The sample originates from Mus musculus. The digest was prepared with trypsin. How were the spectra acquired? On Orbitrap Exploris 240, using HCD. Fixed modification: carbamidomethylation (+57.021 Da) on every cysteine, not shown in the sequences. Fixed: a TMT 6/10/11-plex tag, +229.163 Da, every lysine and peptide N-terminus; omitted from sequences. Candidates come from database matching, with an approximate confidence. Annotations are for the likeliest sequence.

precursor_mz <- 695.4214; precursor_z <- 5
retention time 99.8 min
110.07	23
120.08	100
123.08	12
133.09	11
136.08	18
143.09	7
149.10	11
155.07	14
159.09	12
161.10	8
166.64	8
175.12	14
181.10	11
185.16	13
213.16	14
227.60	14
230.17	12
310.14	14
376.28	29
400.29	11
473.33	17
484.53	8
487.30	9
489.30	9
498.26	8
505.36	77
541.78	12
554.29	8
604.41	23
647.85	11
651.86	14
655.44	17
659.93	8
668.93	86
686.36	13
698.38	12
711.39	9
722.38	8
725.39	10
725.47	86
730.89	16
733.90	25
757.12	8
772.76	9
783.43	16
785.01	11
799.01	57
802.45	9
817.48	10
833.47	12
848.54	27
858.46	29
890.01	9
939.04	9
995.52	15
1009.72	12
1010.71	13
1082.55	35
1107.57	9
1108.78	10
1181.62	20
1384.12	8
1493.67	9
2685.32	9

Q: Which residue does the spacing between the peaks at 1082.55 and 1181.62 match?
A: The separation is 99.07, consistent with valine (V) at residue mass 99.07.

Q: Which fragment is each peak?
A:
175.12	y1 +R
711.39	y6
858.46	y7 +F
995.52	y8 +H
498.26	y8++
1082.55	y9 +S
541.78	y9++
1181.62	y10 +V
647.85	y11++ +I
698.38	y12++ +T
733.90	y13++ +A
783.43	y14++ +V
939.04	y17++ +VIV
400.29	b3++ +LKV
1009.72	b5 +PI
505.36	b5++
604.41	b7++ +PT
668.93	b8++ +E
725.47	b9++ +L
799.01	b10++ +F
848.54	b11++ +V
659.93	b8-H2O++
185.16	int(VI-CO)
213.16	int(VI)
110.07	Imm-H
120.08	Imm-F
230.17	cleaved tag
1010.71	b5 13C

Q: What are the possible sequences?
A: LKVPIPTELFVIVVATIVSHFGQLHTR
Posterior probability: 99%

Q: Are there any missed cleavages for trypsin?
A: n = 1; after K2.

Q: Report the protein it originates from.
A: Sulfate anion transporter 1 (Slc26a1, P58735), residues 293 to 319.

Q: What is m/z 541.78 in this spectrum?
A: For m/z 541.78, the assignment is y9++: the last 9 residues (SHFGQLHTR), charge 2+.